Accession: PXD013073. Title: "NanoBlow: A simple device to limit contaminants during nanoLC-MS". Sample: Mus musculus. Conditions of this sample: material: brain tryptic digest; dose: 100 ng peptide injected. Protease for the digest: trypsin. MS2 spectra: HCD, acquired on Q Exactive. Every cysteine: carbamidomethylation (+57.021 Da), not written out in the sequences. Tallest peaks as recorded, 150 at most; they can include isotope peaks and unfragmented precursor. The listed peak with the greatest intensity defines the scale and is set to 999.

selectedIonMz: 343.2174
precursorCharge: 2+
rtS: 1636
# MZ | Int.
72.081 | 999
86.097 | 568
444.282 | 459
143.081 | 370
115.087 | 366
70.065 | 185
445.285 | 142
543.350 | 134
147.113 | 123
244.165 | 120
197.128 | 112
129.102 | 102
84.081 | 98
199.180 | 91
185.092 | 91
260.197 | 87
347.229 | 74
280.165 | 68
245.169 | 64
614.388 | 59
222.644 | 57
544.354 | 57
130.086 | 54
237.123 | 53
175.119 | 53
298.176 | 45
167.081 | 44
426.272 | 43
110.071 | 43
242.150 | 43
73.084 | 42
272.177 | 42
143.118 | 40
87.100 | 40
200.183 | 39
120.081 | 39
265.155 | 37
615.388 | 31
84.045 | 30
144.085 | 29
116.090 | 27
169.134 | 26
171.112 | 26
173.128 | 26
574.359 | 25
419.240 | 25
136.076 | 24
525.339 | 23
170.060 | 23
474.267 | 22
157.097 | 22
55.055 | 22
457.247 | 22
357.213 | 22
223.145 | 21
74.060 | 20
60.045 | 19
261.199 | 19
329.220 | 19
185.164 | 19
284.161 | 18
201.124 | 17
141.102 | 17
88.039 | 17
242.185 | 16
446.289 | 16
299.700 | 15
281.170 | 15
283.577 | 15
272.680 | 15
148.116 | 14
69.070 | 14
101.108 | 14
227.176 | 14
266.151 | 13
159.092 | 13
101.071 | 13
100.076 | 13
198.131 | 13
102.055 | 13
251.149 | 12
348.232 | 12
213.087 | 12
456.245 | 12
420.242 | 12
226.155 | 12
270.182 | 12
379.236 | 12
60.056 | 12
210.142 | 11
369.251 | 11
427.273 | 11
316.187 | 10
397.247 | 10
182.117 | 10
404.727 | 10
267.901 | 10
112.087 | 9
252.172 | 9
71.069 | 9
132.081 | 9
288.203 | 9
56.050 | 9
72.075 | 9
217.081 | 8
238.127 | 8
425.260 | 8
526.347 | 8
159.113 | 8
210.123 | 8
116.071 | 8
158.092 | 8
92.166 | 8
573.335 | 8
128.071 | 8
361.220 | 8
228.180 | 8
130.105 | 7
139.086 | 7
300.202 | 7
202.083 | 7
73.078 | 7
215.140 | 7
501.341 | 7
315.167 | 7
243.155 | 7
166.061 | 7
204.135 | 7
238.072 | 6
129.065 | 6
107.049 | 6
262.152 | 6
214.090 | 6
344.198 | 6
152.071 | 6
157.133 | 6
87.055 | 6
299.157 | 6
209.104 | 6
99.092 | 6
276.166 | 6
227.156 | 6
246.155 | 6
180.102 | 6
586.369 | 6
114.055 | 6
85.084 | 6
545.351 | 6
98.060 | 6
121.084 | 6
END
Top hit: AAVPSIK
Confidence: 99%
PTMs: none | Elemental formula: C31H56N8O9 | Share of listed intensity explained: 78% | Cleavages seen: 6 of 6 | From protein: Phosphoglycerate kinase 1 (Pgk1, P09411) | Location: 42-48 | Species: Mus musculus
Matched peaks: y1 (147.113) | y2 (260.197) | y3 (347.229) | y4 (444.282) | y4^2+ (222.644) | y5 (543.350) | y5^2+ (272.177) | y6 (614.388) | b2 (143.081) | b3 (242.150) | y1-H2O (129.102) | y1-NH3 (130.086) | y2-H2O (242.185) | y3-H2O (329.220) | y4-H2O (426.272) | y5-H2O (525.339) | a2 (115.087) | AV-CO internal (143.118) | PS-CO internal (157.097) | PS-H2O internal (167.081) | VP-CO internal (169.134) | AV internal (171.112) | SI-CO internal (173.128) | PS internal (185.092) | VP internal (197.128) | SI internal (201.124) | VPS-H2O internal (266.151) | PSI-H2O internal (280.165) | VPS internal (284.161) | PSI internal (298.176) | VPSI internal (397.247) | S immonium (60.045) | P immonium (70.065) | V immonium (72.081) | K-NH3 immonium (84.081) | L/I immonium (86.097) | K immonium (101.108) | P immonium 13C (71.069) | V immonium 13C (73.084) | K-NH3 immonium 13C (85.084) | L/I immonium 13C (87.100) | a2 13C (116.090) | y1-H2O 13C (130.105) | b2 13C (144.085) | y1 13C (148.116) | VP internal 13C (198.131) | y4^2+ 13C (223.145) | b3 13C (243.155) | y2 13C (261.199) | y5^2+ 13C (272.680) | PSI-H2O internal 13C (281.170) | y3 13C (348.232) | y4-H2O 13C (427.273) | y4 13C (445.285) | y4 13C2 (446.289) | y5-H2O 13C (526.347) | y5 13C (544.354) | y6 13C (615.388)